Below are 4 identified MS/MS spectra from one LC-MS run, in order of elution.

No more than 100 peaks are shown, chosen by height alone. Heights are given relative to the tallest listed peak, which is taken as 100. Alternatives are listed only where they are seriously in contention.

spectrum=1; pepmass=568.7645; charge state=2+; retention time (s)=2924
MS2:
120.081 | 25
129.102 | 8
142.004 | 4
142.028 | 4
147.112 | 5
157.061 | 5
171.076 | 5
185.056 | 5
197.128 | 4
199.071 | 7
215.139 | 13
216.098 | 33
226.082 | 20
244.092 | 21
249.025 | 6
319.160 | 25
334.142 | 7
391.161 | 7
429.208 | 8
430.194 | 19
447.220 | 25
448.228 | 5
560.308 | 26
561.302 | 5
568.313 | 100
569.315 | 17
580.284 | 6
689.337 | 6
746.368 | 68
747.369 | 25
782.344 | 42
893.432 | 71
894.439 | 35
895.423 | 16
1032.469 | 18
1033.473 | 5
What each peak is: 147.112 [y1 +K], 319.160 [y3 +GD], 447.220 [y4 +Q], 560.308 [y5 +I], 689.337 [y6 +E], 746.368 [y7 +G], 893.432 [y8 +F], 244.092 [b2 +NE], 391.161 [b3 +F], 129.102 [y1-18], 429.208 [y4-18], 430.194 [y4-17], 226.082 [b2-18], 216.098 [a2], 120.081 [imm(F)], 448.228 [y4 M+1], 747.369 [y7 M+1], 894.439 [y8 M+1]
Top candidate: NEFGEIQGDK, confident
Calculated mass: 1135.5146 Da | Protein: Protein-glutamine gamma-glutamyltransferase 2 (TGM2, P21980) | Order not shown by the fragments: N1-E2, G8-D9

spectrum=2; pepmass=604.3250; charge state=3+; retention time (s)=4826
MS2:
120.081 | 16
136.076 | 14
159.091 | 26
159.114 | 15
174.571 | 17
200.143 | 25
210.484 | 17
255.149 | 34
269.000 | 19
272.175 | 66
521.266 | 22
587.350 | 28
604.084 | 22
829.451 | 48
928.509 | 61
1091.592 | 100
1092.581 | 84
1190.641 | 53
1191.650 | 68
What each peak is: 587.350 [y5], 829.451 [y7 +NQ], 928.509 [y8 +V], 1091.592 [y9 +Y], 1190.641 [y10 +V], 272.175 [a2], 136.076 [imm(Y)], 159.091 [imm(W)], 1191.650 [y10 M+1]
Top candidate: WLPSHVYVNQGEILR, probable
Calculated mass: 1809.9526 Da | Protein: Prostate tumor-overexpressed gene 1 protein (PTOV1, Q86YD1) | Order not shown by the fragments: W1-H5, N9-Q10, G11-R15

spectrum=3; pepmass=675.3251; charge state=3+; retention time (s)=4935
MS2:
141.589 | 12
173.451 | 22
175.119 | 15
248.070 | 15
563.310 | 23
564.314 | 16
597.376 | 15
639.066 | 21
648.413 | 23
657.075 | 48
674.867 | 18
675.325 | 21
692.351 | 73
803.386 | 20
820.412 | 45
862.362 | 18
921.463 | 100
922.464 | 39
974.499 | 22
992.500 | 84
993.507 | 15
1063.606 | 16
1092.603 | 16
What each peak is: 175.119 [y1 +R], 563.310 [y5], 692.351 [y6 +E], 820.412 [y7 +Q], 921.463 [y8 +T], 992.500 [y9 +A], 248.070 [b2 +SC(cam)], 862.362 [b8], 803.386 [y7-17], 974.499 [y9-18], 675.325 [p^3], 564.314 [y5 M+1], 922.464 [y8 M+1], 993.507 [y9 M+1]
Top candidate: SC(cam)LTEAEAAVATQETSTVR, probable
Calculated mass: 2022.9528 Da | Protein: Low-density lipoprotein receptor (LDLR, P01130) | Order not shown by the fragments: S1-C2, L3-A8, A9-V10, T15-V18

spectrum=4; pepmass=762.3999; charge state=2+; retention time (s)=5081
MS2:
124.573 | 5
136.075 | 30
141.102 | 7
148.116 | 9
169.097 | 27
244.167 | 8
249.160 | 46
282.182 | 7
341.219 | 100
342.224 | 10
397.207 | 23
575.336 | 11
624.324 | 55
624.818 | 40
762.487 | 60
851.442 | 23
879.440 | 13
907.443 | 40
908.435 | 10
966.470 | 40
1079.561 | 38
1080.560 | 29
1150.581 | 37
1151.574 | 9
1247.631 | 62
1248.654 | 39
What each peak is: 244.167 [y2 +PK], 341.219 [y3 +P], 575.336 [y5 +PH], 851.442 [y7 +EF], 966.470 [y8 +D], 1079.561 [y9 +L], 1150.581 [y10 +A], 1247.631 [y11 +P], 624.324 [y11^2], 249.160 [a2], 141.102 [internal-PA-28], 169.097 [internal-PA], 282.182 [internal-LPA], 397.207 [internal-PALD], 136.075 [imm(Y)], 342.224 [y3 M+1], 1080.560 [y9 M+1]
Top candidate: YLPALDEFPHPPK, confident
Calculated mass: 1522.7820 Da | Protein: Gem-associated protein 4 (GEMIN4, P57678) | Order not shown by the fragments: Y1-L2, E7-F8, P9-H10, P12-K13

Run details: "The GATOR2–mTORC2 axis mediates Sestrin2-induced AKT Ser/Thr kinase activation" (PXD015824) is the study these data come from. Sample source (organism): Homo sapiens. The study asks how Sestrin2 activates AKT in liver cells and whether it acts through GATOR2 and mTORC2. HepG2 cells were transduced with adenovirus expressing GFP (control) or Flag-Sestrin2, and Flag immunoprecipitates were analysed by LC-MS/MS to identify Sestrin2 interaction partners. The sample: strain: HepG2; material: cell lysate; extract: anti-Flag pull-down; time: 24 h after adenovirus. Protein digestion was performed with trypsin. MS/MS on Orbitrap Fusion, fragmentation by HCD.